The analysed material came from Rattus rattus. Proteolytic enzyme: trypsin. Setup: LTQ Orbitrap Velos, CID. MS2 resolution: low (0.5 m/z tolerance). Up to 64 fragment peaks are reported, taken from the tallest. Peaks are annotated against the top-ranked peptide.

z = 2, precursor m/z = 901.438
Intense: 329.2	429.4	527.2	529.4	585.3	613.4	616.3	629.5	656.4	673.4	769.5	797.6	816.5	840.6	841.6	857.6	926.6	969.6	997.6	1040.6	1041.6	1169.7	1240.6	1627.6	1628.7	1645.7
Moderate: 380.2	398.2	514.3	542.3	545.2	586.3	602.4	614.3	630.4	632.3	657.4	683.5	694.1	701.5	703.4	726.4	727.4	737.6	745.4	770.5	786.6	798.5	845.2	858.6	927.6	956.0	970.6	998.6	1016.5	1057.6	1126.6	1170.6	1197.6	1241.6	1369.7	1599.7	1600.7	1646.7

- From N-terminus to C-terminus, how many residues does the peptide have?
  Length: 18 residues.

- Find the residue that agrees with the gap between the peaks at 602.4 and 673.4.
  Delta = 71.0; match: alanine (A) (residue mass 71.0).

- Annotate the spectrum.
  602.4 [y5] | 673.4 [y6 +A] | 786.6 [y7 +L] | 857.6 [y8 +A] | 1057.6 [y10 +AE] | 529.4 [y10(2+)] | 629.5 [y12(2+) +AE] | 694.1 [y13(2+) +E] | 737.6 [y14(2+) +S] | 845.2 [y17(2+) +GAS] | 329.2 [b4] | 545.2 [b6 +SE] | 616.3 [b7 +A] | 745.4 [b8 +E] | 1016.5 [b11 +AEA] | 514.3 [y4-17] | 656.4 [y6-17] | 769.5 [y7-17] | 840.6 [y8-17] | 969.6 [y9-17] | 1040.6 [y10-17] | 1169.7 [y11-17] | 398.2 [b5-18] | 527.2 [b6-18] | 816.5 [y16(2+) or b9] | 657.4 [y6-17 isotope] | 770.5 [y7-17 isotope] | 841.6 [y8-17 isotope] | 858.6 [y8 isotope] | 970.6 [y9-17 isotope] | 1041.6 [y10-17 isotope] | 1170.6 [y11-17 isotope]

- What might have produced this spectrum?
  [+42.0106]-AGASSEAEAEALAAARER
Probability correct: 0.99
Runners-up: -